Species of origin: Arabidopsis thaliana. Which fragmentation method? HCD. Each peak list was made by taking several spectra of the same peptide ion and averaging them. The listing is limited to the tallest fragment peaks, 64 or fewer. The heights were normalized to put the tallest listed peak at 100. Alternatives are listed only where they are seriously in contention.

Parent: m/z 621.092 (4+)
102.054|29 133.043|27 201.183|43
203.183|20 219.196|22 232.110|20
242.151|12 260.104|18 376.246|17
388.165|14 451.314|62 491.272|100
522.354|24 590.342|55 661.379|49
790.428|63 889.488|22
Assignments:
491.272 → b2
790.428 → b5
451.314 → y1
590.342 → b3
661.379 → b4
102.054 → immonium E
133.043 → immonium C(cam)
522.354 → y2
889.488 → b6
232.110 → internal VC(cam)-CO
260.104 → internal VC(cam)
376.246 → b1
388.165 → internal C(cam)VQ
242.151 → internal LQ
Suggested sequence: (itraq8)-ADVAEVC(cam)VQALQLEEAK(itraq8)
How sure: very strong
Alternatives: none close
Modified residues: an iTRAQ 8-plex tag on the N-terminus, carbamidomethylation on C7 and an iTRAQ 8-plex tag on K17
Elemental formula: C93[13C]14H181N27[15N]2O35S
Explained intensity: 86%
Bonds covered: 8 of 16
From protein: Uncharacterized protein At2g37660, chloroplastic (At2g37660, O80934)
Position in protein: 278-294
Organism: Arabidopsis thaliana
Stretches of unproven order: C7-E15